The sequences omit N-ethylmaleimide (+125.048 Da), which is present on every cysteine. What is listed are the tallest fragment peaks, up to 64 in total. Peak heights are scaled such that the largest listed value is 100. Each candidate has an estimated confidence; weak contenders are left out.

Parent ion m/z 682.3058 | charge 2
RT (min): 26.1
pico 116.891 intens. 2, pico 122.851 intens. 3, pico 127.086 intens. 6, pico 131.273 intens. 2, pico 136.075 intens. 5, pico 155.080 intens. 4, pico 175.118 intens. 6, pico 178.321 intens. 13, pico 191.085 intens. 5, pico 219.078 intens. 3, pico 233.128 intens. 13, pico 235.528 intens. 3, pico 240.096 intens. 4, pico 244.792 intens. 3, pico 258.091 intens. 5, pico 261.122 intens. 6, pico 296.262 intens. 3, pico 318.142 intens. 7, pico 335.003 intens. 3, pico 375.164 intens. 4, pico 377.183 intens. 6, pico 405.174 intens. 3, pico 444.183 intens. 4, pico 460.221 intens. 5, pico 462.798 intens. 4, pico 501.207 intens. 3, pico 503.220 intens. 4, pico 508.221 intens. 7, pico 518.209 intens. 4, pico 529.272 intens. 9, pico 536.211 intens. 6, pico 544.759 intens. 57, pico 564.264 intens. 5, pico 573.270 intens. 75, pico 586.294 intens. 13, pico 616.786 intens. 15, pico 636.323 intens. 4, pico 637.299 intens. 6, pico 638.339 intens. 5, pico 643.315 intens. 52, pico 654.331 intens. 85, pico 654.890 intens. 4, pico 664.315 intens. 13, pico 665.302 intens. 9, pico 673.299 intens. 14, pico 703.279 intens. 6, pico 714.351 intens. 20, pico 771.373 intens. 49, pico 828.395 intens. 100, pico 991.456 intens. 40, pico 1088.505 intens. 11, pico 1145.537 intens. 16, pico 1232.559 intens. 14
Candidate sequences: {"MSGPYGGAGGPQER": 0.99}
Calculated monoisotopic mass: 1362.5986 Da; Observed mass: 1362.597 Da; Order taken from the database: P11-E13
Peaks accounted for: 828.395 y(9)+, 573.270 y(12)++, 544.759 y(11)++, 643.315 y(6)+, 771.373 y(8)+, 991.456 y(10)+, 714.351 y(7)+, 1145.537 y(12)+, 616.786 y(13)++, 1232.559 y(13)+, 673.299 p-H2O++, 586.294 y(5)+, 233.128 internal-PY-CO, 1088.505 y(11)+, 529.272 y(4)+, 318.142 internal-GPY, 508.221 a(5)+, 127.086 internal-GP-CO, 261.122 internal-PY, 175.118 y(1)+, 703.279 b(8)-H2O+, 536.211 b(5)+, 377.183 y(8)-H2O++, 191.085 a(2)+, 136.075 imm(Y), 258.091 b(3)-H2O+, 564.264 y(12)-H2O++, 155.080 internal-GP, 375.164 internal-GPYG, 518.209 b(5)-H2O+, 219.078 b(2)+, 405.174 internal-SGPY

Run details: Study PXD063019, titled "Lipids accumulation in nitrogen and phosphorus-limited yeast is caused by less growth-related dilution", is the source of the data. Organisms in this study: Yarrowia lipolytica and Rhodotorula toruloides. Sample conditions: strain: IFO0880; material: cells; method: label-free data-dependent acquisition, Orbitrap Fusion Lumos. Digested with trypsin. Spectra were acquired by HCD fragmentation.